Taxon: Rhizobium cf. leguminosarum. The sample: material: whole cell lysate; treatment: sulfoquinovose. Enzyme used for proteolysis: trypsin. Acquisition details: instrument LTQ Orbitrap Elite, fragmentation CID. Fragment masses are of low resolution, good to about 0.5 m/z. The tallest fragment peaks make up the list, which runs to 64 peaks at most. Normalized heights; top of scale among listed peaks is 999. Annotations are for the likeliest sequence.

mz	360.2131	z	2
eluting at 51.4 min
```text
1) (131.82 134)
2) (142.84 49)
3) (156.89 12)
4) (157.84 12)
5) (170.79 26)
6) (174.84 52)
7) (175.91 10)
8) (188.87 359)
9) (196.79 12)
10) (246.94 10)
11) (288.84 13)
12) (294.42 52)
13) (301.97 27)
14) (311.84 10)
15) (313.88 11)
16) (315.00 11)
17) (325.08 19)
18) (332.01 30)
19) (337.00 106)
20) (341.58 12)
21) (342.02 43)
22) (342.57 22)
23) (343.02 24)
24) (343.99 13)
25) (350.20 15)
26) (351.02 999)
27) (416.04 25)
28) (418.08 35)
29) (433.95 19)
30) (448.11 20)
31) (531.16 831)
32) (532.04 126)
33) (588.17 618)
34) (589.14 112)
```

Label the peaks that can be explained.
prec-H2O++ (351.02), b5 (531.16), b6 (588.17), y2 (188.87), y1 (131.82), b5 isotope (532.04), b6 isotope (589.14), b4 (418.08), y3 (301.97), y5 (416.04)

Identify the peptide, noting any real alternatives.
RFGGLGL
ID confidence: 0.85
Next best: none of these 0.15

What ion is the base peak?
m/z 351.02 is identified as prec-H2O++, representing the whole peptide after loss of water.

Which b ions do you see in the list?
b4, b5 and b6.

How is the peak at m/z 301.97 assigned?
It is y3 at m/z 301.97: the last 3 residues (LGL), charge 1+.

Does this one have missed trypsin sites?
After R1; 1 in total.